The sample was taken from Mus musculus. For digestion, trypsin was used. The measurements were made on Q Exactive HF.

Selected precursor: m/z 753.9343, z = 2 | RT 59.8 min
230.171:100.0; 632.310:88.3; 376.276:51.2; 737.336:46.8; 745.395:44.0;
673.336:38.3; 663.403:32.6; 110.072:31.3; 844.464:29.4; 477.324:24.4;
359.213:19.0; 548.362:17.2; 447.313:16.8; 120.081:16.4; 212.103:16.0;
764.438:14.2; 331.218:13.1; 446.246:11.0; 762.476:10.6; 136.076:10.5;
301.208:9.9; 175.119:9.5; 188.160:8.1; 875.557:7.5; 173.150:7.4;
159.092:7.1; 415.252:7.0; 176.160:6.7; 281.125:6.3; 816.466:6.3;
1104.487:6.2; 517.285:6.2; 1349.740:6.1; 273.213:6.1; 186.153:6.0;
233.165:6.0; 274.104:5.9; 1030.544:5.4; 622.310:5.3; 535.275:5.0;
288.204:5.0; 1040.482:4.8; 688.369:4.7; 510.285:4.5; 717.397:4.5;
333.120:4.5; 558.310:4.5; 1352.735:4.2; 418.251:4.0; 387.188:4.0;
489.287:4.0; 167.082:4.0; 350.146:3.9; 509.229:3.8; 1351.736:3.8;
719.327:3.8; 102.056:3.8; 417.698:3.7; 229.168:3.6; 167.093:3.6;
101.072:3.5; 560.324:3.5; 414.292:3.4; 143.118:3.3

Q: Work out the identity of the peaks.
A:
m/z 376.276: y1 +K[TMT6plex]
m/z 477.324: y2 +T
m/z 663.403: y3 +W
m/z 762.476: y4 +V
m/z 875.557: y5 +L
m/z 359.213: b1 +[TMT6plex]-E
m/z 446.246: b2 +S
m/z 517.285: b3 +A
m/z 632.310: b4 +D
m/z 745.395: b5 +L
m/z 844.464: b6 +V
m/z 1030.544: b7 +W
m/z 331.218: a1
m/z 418.251: a2
m/z 489.287: a3
m/z 717.397: a5
m/z 816.466: a6
m/z 274.104: int SAD
m/z 387.188: int SADL
m/z 102.056: E immonium
m/z 159.092: W immonium
m/z 230.171: cleaved tag

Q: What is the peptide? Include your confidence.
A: {"[TMT6plex]-ESADLVWTK[TMT6plex]": "very high"}

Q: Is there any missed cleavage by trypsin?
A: No missed cleavages.